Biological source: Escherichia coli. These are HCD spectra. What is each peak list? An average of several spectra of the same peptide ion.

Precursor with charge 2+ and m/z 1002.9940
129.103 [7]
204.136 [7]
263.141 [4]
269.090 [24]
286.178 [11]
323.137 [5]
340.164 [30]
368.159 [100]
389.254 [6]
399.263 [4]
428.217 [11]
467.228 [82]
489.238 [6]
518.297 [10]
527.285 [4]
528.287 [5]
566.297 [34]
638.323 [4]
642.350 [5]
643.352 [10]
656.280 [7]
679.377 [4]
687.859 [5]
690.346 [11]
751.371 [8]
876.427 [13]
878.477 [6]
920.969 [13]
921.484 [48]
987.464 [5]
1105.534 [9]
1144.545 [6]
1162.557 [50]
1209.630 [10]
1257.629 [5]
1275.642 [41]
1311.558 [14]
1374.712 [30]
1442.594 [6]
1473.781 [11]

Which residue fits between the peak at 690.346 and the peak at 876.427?
That is a gap of 186.081, so it matches tryptophan (W) (residue mass 186.079).

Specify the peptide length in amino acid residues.
Its length is 19 residues.

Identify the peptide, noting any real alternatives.
M(+15.99)GNNVVVLGTQWGDEGKGK
Posterior probability: 99%

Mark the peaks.
y1-H2O at 129.103; y2 at 204.136; y4 at 389.254; y5 at 518.297; y12 2+ at 638.323; y13 2+ at 687.859; y7 at 690.346; y8 at 876.427; y9-NH3 at 987.464; y10 at 1105.534; y11-H2O at 1144.545; y11 at 1162.557; y12-H2O at 1257.629; y12 at 1275.642; y13 at 1374.712; y14 at 1473.781

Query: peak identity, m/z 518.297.
Assignment for m/z 518.297: y5, i.e. the last 5 residues (EGKGK), charge 1+.

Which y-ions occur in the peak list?
y2, y4, y5, y7, y8, y10, y11, y12, y13 and y14.

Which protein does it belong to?
Adenylosuccinate synthetase (purA, P0A7D4), residues 1 to 19.